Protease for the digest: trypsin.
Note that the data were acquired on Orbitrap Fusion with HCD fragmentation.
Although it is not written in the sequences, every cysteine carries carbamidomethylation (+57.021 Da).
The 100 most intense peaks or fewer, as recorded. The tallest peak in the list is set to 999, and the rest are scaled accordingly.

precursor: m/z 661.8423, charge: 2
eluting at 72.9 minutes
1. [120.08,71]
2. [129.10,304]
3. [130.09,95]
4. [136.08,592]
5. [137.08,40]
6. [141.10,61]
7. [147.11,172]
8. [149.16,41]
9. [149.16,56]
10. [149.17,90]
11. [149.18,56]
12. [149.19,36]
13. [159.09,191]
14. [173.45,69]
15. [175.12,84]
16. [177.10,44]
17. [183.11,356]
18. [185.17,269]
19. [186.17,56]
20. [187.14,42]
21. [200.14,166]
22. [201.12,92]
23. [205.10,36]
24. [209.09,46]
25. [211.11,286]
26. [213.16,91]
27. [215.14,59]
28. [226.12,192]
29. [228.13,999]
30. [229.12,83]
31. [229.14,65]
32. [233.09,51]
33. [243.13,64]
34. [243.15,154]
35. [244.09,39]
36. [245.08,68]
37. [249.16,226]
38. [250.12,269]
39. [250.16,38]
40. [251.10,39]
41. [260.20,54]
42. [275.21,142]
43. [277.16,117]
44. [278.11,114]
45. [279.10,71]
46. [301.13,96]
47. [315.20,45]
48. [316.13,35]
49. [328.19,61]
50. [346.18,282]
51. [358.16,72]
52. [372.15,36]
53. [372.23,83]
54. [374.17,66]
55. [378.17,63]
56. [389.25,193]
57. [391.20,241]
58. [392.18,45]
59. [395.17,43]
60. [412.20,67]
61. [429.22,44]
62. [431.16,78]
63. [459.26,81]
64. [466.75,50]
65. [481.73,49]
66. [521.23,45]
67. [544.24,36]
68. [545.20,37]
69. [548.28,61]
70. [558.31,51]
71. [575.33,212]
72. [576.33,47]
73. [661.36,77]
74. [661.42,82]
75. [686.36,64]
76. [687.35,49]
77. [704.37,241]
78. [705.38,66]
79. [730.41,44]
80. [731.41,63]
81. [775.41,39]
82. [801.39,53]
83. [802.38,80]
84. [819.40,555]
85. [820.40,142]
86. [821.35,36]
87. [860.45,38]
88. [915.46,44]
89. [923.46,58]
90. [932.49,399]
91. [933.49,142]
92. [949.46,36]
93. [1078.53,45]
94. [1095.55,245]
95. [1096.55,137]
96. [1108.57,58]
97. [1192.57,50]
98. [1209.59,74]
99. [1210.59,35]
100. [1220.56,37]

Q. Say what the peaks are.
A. 228.13 -> b2; 136.08 -> immonium Y; 819.40 -> y6; 932.49 -> y7; 129.10 -> y1-H2O; 211.11 -> b2-NH3; 250.12 -> int NY-CO; 1095.55 -> y8; 704.37 -> y5; 391.20 -> b3; 249.16 -> int YL-CO; 575.33 -> y4; 389.25 -> y3; 159.09 -> immonium W; 147.11 -> y1; 200.14 -> a2; 243.15 -> int NK; 933.49 -> y7 isotope; 275.21 -> y2; 820.40 -> y6 isotope; 1096.55 -> y8 isotope; 277.16 -> int YL; 278.11 -> int NY; 301.13 -> int WN; 130.09 -> y1-NH3; 201.12 -> int LD-CO; 372.23 -> y3-NH3; 229.12 -> int LD; 802.38 -> y6-NH3; 431.16 -> int DEW; 1209.59 -> y9; 358.16 -> int LDE; 245.08 -> int DE; 374.17 -> b3-NH3; 705.38 -> y5 isotope; 229.14 -> b2 isotope; 686.36 -> y5-H2O; 548.28 -> y8^2; 801.39 -> y6-H2O; 558.31 -> y4-NH3; 466.75 -> y7^2; 1192.57 -> y9-NH3; 687.35 -> y5-NH3; 576.33 -> y4 isotope; 521.23 -> int YLDE; 392.18 -> int YLD; 1078.53 -> y8-NH3; 915.46 -> y7-NH3; 429.22 -> int WNK; 137.08 -> immonium Y isotope; 250.16 -> int YL-CO isotope; 545.20 -> int DEWN; 544.24 -> int LDEW; 1210.59 -> y9 isotope; 316.13 -> int EW

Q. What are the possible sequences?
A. LNYLDEWNKK, 99%